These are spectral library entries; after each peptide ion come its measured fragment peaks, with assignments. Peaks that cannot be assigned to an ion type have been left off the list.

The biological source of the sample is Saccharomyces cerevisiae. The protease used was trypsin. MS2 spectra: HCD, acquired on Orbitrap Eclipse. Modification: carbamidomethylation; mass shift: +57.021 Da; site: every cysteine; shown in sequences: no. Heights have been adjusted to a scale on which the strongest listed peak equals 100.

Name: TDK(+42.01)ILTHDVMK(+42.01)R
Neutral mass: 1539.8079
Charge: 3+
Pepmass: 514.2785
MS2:
143.118 [50.2%] Imm-K(ac)
175.120 [58.7%] y1
189.088 [25.8%] a2
217.083 [24.0%] b2
345.226 [13.1%] y2
369.177 [17.1%] b3-18
387.188 [41.2%] b3
399.225 [17.6%] int DK(+42.01)I
414.215 [86.4%] y6^2
464.738 [54.9%] y7^2
476.266 [33.8%] y3
521.281 [59.6%] y8^2
575.335 [54.0%] y4
577.822 [56.2%] y9^2
662.876 [64.0%] y10^2
690.362 [100.0%] y5
711.384 [12.6%] y11-18^2
720.389 [50.9%] y11^2
827.421 [62.5%] y6
928.468 [75.6%] y7
1041.553 [52.5%] y8
1154.634 [13.0%] y9
$$$$
Conf.: fairly high

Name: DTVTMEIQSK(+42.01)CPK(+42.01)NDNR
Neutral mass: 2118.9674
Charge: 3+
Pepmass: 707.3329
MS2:
175.119 [17.1%] y1
189.087 [13.0%] a2
199.072 [11.9%] b2-18
217.083 [12.9%] b2
289.163 [19.4%] y2
298.141 [15.8%] b3-18
362.139 [15.4%] int TME
393.200 [14.8%] y6^2
399.189 [11.9%] b4-18
404.189 [6.5%] y3
417.199 [6.5%] b4
473.215 [7.3%] y7^2
518.234 [16.6%] y4
656.807 [7.0%] y10-18^2
659.272 [7.5%] b6-18
677.282 [10.4%] b6
688.339 [8.4%] y5
785.391 [100.0%] y6
945.422 [47.0%] y7
1115.528 [12.9%] y8
1202.561 [31.4%] y9
1330.619 [13.2%] y10
$$$$
Conf.: fairly high

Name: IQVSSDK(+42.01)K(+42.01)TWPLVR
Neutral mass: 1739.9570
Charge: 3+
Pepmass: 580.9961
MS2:
159.092 [17.9%] Imm-W
175.120 [17.9%] y1
183.150 [3.2%] int PL-28
211.145 [3.6%] int PL
225.124 [9.6%] b2-17
228.135 [3.0%] int QV
242.151 [36.9%] b2
242.666 [6.3%] y4^2
272.161 [3.0%] int K(+42.01)T
274.188 [5.3%] y2
286.141 [3.0%] int DK(+42.01)
327.193 [2.7%] y5-17^2
341.219 [10.9%] b3
373.173 [3.1%] int SDK(+42.01)
387.273 [7.1%] y3
428.252 [3.5%] b4
460.205 [5.8%] int SSDK(+42.01)
467.298 [7.4%] y4-17
484.326 [100.0%] y4
612.299 [3.9%] b6-18
630.310 [8.7%] b6
670.405 [40.8%] y5
771.452 [65.3%] y6
782.406 [2.6%] b7-18
800.417 [7.5%] b7
923.548 [5.2%] y7-18
941.558 [19.8%] y7
1053.558 [3.2%] b9-18
$$$$
Conf.: fairly high

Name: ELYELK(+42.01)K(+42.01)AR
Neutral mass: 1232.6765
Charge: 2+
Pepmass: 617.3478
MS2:
126.092 [16.6%] Imm-K(ac)-17
136.076 [73.1%] Imm-Y
175.120 [21.9%] y1
215.140 [73.6%] a2
225.124 [8.3%] b2-18
243.135 [31.5%] b2
246.157 [21.9%] y2
265.119 [14.2%] int YE-28
293.115 [37.8%] int YE
350.230 [10.3%] y5^2
388.188 [15.0%] b3-18
406.199 [10.6%] b3
416.263 [60.6%] y3
496.284 [12.0%] y7^2
517.230 [9.7%] b4-18
586.369 [83.6%] y4
699.453 [100.0%] y5
810.485 [13.9%] y6-18
828.496 [98.3%] y6
991.559 [89.9%] y7
$$$$
Conf.: fairly high